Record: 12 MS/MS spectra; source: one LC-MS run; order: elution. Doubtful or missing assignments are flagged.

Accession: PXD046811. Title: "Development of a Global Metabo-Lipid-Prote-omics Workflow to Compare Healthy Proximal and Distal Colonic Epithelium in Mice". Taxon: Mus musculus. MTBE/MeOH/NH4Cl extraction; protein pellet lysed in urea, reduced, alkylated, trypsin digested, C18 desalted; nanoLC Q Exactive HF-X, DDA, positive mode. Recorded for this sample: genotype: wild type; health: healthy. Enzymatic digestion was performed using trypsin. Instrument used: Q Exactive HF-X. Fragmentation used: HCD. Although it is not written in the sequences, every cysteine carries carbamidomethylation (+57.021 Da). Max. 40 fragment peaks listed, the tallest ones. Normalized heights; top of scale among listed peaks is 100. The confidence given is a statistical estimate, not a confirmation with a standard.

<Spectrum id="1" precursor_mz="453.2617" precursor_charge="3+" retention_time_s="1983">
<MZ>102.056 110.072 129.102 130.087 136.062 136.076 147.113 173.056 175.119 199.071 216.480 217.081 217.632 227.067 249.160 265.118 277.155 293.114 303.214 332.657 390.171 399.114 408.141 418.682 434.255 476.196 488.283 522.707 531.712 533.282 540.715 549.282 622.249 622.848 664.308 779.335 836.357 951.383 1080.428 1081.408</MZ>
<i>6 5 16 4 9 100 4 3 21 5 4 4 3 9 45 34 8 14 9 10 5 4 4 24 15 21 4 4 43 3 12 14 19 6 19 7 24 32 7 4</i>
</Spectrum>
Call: LKKEEEINNLK
Confidence: 0.90
Alternatives: -
PTMs: none
Theoretical neutral mass: 1356.7613 Da
Precursor mass error: +1.5 ppm
Stretches of unproven order: K2-I7, N8-L10
Annotation: immonium E (102.056), y(1)-H2O (129.102), y(1)-NH3 (130.087), y(1) (147.113), y(4) (488.283), y(10)^2+ (622.848)
Probably mixed in: IYEDGDDDMKR [z=3] - y(1) (175.119), b(2) (277.155), y(2) (303.214), y(3) (434.255), y(4) (549.282), y(5) (664.308), y(6) (779.335), y(7) (836.357), y(8) (951.383), y(9) (1080.428)

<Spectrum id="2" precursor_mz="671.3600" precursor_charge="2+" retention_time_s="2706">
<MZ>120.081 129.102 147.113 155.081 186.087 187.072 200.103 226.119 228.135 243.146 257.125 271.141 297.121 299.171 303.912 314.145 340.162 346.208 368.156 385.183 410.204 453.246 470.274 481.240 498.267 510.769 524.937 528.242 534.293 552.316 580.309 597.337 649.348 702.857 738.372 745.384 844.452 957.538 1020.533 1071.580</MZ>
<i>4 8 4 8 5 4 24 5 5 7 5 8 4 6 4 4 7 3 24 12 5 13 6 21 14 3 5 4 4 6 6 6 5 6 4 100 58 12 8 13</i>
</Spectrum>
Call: QLQQELGEQLR
Confidence: 0.45
Alternatives: -
Annotation: a(4) (470.274), b(4)-NH3 (481.240), b(4) (498.267), y(7) (844.452)

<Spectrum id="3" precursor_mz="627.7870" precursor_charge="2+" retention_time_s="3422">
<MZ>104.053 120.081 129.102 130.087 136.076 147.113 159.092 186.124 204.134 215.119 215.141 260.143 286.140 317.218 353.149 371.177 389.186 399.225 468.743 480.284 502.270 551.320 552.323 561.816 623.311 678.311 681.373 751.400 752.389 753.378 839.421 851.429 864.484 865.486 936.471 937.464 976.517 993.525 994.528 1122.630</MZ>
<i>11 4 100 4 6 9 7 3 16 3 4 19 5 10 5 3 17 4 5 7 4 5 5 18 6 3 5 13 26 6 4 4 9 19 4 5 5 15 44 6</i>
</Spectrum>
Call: DSSNVEEAFTR
Confidence: 0.60
Alternatives: -
Annotation: immonium F (120.081), y(5) (623.311), y(7) (851.429)
Probably mixed in: MKEIAEAYLGK [z=2] - y(1) (147.113), y(2) (204.134), b(2) (260.143), y(3) (317.218), b(3) (389.186), y(4) (480.284), b(4) (502.270), y(5) (551.320), y(7) (751.400), y(8) (864.484), y(9) (993.525)

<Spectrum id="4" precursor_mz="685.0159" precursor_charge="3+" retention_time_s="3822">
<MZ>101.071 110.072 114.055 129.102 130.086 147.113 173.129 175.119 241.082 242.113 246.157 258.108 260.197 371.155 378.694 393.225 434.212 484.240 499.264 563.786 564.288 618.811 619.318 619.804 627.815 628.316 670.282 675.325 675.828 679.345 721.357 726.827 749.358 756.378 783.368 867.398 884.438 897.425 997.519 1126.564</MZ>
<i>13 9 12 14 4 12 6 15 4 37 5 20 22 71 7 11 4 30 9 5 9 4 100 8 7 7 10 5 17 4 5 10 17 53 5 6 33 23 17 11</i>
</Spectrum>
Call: SDTERQNQEHNILLDIK
Confidence: 0.90
Alternatives: -
PTMs: none
Theoretical neutral mass: 2052.0236 Da
Precursor mass error: +1.1 ppm
Stretches of unproven order: S1-N11, L14-D15
Annotation: immonium Q (101.071), immonium H (110.072), y(1)-H2O (129.102), y(1)-NH3 (130.086), y(1) (147.113), y(2) (260.197), b(11)^2+ (670.282), p-NH3^3+ (679.345), b(12)^2+ (726.827), b(13)^2+ (783.368), b(15)^2+ (897.425)

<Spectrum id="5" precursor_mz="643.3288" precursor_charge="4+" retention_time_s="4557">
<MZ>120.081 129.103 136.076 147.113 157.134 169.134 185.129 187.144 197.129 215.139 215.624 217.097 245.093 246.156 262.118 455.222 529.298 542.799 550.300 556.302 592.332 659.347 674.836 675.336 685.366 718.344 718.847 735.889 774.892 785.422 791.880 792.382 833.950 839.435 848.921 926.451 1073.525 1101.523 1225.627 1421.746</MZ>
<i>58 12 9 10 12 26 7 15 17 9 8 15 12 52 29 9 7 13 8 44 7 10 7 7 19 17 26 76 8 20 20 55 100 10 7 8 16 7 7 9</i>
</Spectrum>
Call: HRLVNECLAEELPHIHAFEQK
Confidence: 0.60
Alternatives: -
Annotation: immonium F (120.081), y(1)-H2O (129.103), y(1) (147.113), b(7)^2+ (455.222), y(13)^2+ (774.892), y(18)-H2O^2+ (1073.525)

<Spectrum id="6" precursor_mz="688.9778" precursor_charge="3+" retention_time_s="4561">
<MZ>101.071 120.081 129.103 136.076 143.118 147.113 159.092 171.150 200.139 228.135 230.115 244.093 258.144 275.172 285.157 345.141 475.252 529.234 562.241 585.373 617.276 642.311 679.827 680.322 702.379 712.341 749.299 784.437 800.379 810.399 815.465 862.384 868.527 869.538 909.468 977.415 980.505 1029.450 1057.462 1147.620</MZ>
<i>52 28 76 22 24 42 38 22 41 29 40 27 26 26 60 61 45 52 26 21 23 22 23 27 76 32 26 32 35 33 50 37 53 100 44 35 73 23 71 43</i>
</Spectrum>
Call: GDKWFCITPCSAGYSTSK
Confidence: 0.60
Alternatives: -
Annotation: immonium F (120.081), y(1)-H2O (129.103), immonium Y (136.076), y(1) (147.113), y(10)^2+ (529.234), b(5)-NH3 (617.276), y(6) (642.311), y(8) (800.379), y(10) (1057.462)
Probably mixed in: GINIAVVNYETGK [z=2] - b(3) (285.157), y(7) (810.399), y(8) (909.468), y(9) (980.505)

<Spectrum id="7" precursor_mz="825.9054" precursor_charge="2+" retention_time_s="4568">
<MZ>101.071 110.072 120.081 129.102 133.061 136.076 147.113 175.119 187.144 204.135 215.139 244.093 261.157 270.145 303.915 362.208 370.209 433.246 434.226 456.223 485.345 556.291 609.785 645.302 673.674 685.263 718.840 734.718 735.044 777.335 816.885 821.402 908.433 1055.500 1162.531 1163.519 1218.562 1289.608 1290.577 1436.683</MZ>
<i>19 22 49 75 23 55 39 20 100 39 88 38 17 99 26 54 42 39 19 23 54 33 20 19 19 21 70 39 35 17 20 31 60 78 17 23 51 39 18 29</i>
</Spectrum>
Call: TIFAYFSGSKDTEGK
Confidence: 0.99
Alternatives: -
PTMs: none
Theoretical neutral mass: 1649.7937 Da
Precursor mass error: +1.5 ppm
Stretches of unproven order: T1-I2, G8-D11, T12-E13
Annotation: immonium F (120.081), y(1)-H2O (129.102), immonium Y (136.076), y(1) (147.113), a(2) (187.144), y(2) (204.135), b(2) (215.139), b(3) (362.208), b(4) (433.246), y(4) (434.226), y(11)^2+ (609.785), y(12)^2+ (645.302), y(13)^2+ (718.840), y(8) (821.402), y(9) (908.433), y(10) (1055.500), y(11) (1218.562), y(12) (1289.608), y(13) (1436.683)

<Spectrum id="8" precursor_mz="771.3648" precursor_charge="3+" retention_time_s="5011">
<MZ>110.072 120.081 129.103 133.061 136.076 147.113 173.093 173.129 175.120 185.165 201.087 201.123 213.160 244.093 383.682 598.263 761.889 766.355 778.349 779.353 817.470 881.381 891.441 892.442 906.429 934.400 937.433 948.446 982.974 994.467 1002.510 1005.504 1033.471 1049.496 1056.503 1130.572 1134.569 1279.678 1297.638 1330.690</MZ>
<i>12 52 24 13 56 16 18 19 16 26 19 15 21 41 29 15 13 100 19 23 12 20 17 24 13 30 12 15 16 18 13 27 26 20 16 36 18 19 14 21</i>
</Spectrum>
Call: EAFGSELQNKDVLDPAYMER
Confidence: 0.90
Alternatives: -
PTMs: none
Theoretical neutral mass: 2311.0791 Da
Precursor mass error: -2.8 ppm
Stretches of unproven order: E1-A2, G4-V12, P15-A16, Y17-E19
Annotation: immonium F (120.081), immonium Y (136.076), a(2) (173.093), y(1) (175.120), internal VL-CO (185.165), b(2) (201.087), internal VL (213.160), y(6)^2+ (383.682), y(4) (598.263), y(6) (766.355), y(7) (881.381), y(17)^2+ (982.974), y(8) (994.467), y(18)^2+ (1056.503)

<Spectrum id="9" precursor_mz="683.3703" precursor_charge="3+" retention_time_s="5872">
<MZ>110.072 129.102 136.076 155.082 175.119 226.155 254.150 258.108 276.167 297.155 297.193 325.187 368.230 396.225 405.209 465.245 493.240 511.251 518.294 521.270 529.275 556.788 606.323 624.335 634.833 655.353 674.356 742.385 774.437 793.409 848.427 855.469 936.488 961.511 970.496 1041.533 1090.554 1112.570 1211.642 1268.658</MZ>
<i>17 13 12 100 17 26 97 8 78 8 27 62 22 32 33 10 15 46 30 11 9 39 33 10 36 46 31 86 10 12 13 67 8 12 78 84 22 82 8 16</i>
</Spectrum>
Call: TSLETQKLELMAEISNLK
Confidence: 0.60
Alternatives: -
Annotation: y(1)-H2O (129.102), y(7) (774.437)

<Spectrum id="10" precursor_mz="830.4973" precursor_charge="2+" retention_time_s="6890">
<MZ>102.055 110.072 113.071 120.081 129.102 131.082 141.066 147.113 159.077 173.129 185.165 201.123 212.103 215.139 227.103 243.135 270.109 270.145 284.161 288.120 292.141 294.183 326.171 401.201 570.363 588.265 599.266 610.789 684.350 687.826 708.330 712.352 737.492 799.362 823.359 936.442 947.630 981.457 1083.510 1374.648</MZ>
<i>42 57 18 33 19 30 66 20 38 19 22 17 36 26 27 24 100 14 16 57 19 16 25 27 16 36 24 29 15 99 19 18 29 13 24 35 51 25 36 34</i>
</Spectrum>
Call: NVNIFKFIIPDIVK
Confidence: 0.55
Alternatives: -
Annotation: immonium F (120.081), y(1)-H2O (129.102), y(1) (147.113)
Probably mixed in: GTELVTSLTSVLHDDKEFPNPEVFDPGHFLDENGNFK [z=5] - b(2) (159.077), b(3) (288.120), y(2) (294.183), b(4) (401.201), y(6) (708.330), y(7) (823.359), y(8) (936.442), y(9) (1083.510), y(12) (1374.648)

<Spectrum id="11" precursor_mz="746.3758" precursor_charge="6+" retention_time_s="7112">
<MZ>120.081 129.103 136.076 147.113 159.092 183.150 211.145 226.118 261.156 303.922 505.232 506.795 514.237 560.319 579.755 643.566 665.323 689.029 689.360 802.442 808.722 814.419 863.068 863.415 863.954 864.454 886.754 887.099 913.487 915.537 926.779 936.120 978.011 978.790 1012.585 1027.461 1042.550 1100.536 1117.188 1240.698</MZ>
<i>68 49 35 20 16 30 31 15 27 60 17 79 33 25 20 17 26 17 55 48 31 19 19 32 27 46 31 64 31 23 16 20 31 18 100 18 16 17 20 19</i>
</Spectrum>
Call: ELSHHEFFMPGLVDTHIHAPQYAFAGSNVDLPLLEWLNK
Confidence: 0.90
Alternatives: -
PTMs: none
Theoretical neutral mass: 4472.2052 Da
Precursor mass error: +1.3 ppm
Stretches of unproven order: E1-F8, P10-Q21, F24-V29, D30-L31, W36-L37
Annotation: immonium F (120.081), y(1)-H2O (129.103), immonium Y (136.076), y(1) (147.113), immonium W (159.092), internal LP-CO (183.150), internal LP (211.145), internal PQ (226.118), y(2) (261.156), b(8)-H2O^2+ (505.232), y(8)^2+ (506.795), b(8)^2+ (514.237), y(4) (560.319), b(9)^2+ (579.755), y(5) (689.360), y(6) (802.442), b(21)^3+ (808.722), b(22)^3+ (863.068), b(23)^3+ (886.754), y(7) (915.537), y(8) (1012.585), b(8) (1027.461), y(10) (1240.698)

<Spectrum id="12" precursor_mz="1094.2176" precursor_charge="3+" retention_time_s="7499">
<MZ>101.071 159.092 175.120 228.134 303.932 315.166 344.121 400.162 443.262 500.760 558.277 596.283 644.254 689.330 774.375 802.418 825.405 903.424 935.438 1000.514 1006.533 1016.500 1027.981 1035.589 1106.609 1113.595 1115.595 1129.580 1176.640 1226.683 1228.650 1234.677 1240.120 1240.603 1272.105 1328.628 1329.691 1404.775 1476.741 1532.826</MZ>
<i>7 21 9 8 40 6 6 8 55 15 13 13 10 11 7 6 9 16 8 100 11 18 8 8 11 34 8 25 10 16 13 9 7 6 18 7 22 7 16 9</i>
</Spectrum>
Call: DFHPVPSIIGINNDEYGWILPTIMDPAQK
Confidence: 0.90
Alternatives: -
PTMs: none
Theoretical neutral mass: 3279.6274 Da
Precursor mass error: +1.1 ppm
Stretches of unproven order: D1-H3, P4-V5, P6-I9, G10-I11, N12-W18, P21-T22, M24-D25, P26-K29
Annotation: immonium Q (101.071), immonium W (159.092), internal NND (344.121), b(3) (400.162), y(4) (443.262), y(9)^2+ (500.760), b(5) (596.283), y(6) (689.330), y(7) (802.418), y(9) (1000.514), b(9) (1006.533), b(18)^2+ (1027.981), y(10) (1113.595), b(11) (1176.640), y(11) (1226.683), b(22)^2+ (1240.120)
Probably mixed in: VQSGLDLFTVLLEQNDLER [z=2] - y(1) (175.120), b(2) (228.134), b(3) (315.166), y(6) (774.375), y(8) (1016.500), y(9) (1129.580), y(10) (1228.650)